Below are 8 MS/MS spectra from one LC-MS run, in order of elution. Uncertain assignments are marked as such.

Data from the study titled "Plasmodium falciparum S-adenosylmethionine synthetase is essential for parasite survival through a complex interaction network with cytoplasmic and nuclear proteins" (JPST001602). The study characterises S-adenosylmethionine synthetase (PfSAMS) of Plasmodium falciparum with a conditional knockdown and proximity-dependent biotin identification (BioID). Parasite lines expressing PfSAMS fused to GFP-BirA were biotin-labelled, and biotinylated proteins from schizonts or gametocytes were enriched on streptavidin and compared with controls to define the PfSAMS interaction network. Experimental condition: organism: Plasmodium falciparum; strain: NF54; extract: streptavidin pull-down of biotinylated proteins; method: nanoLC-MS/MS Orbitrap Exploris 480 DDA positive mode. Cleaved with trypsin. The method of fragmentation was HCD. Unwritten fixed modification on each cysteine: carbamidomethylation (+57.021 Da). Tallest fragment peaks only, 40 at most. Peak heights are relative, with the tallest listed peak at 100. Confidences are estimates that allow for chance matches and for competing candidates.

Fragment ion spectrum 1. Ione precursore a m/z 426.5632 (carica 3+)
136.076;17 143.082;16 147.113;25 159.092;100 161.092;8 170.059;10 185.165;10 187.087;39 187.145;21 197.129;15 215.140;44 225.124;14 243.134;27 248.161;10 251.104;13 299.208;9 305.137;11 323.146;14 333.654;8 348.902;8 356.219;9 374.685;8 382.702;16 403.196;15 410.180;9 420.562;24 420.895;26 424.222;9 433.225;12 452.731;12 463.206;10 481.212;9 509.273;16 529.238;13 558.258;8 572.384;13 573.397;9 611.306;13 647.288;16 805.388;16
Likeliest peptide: unassigned

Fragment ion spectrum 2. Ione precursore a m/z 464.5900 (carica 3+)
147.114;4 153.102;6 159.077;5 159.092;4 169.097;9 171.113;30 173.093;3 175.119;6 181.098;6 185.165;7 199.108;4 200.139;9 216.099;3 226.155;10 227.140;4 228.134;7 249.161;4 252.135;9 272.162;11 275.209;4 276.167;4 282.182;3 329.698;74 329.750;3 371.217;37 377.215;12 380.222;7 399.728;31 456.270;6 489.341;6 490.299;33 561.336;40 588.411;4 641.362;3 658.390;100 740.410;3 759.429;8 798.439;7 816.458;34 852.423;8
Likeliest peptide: none found

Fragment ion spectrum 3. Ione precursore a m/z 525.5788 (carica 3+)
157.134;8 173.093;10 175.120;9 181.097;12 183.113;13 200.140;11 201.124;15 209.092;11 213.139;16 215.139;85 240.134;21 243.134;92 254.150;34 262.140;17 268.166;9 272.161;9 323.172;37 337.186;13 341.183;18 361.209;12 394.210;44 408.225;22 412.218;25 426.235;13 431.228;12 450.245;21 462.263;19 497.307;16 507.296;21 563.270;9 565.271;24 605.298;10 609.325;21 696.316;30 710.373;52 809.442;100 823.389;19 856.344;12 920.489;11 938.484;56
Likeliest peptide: unknown
Some peaks fit a peptide that may have been co-isolated: IEVTFTVDK/2 at m/z 526.29, with b2 243.134, y2 262.140, y3 361.209, y5 609.325, y6 710.373, y7 809.442, y8 938.484

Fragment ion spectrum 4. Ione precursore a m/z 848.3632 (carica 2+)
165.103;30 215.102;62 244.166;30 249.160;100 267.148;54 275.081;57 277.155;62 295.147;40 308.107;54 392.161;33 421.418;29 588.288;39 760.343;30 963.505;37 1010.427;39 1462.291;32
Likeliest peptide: LYTKDDNCFFCNV (confidence 0.90)
Modifications: only the fixed ones
Calculated mass: 1694.7069 Da
Mass error: +2.9 ppm
Residues the ladder does not order: L1-Y2, T3-C8, C11-V13
Assigned peaks:
* 215.102 = y2-NH3
* 249.160 = a2
* 267.148 = int FF-CO
* 275.081 = int NC
* 277.155 = b2
* 295.147 = int FF
* 308.107 = int CF
* 392.161 = y3
* 1010.427 = b8

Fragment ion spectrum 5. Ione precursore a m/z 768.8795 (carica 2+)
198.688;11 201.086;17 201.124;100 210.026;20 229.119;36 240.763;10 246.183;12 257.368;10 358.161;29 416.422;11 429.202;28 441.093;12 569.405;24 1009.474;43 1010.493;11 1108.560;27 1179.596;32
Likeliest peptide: unknown

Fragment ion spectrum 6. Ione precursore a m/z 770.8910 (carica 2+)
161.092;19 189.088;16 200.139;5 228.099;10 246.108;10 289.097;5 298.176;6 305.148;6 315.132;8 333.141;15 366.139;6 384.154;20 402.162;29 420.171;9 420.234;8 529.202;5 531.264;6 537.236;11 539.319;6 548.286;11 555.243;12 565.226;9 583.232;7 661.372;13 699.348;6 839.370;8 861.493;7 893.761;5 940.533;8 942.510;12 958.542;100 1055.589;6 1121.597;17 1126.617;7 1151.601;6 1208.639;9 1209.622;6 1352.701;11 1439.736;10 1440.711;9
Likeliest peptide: not identified

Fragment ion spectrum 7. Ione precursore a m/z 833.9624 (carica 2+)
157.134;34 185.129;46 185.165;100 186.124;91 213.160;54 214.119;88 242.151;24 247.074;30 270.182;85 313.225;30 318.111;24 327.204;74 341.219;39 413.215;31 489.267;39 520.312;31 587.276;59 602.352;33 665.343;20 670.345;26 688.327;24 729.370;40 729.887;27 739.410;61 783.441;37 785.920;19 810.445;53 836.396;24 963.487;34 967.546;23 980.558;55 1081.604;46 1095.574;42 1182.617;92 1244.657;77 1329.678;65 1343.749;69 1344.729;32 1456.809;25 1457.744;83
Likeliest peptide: unknown

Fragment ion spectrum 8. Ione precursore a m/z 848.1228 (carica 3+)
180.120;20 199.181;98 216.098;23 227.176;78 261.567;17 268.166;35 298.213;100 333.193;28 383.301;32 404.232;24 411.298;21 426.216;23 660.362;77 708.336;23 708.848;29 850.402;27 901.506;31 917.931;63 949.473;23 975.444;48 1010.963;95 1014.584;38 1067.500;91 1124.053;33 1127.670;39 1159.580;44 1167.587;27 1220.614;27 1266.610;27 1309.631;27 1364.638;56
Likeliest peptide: KSLLDVQEECNVILQLPTEVSK (confidence 0.60); else none of these (confidence 0.40)
Assigned peaks:
* 660.362 = y6
* 708.336 = b12^2
* 901.506 = y8
* 1014.584 = y9
* 1127.670 = y10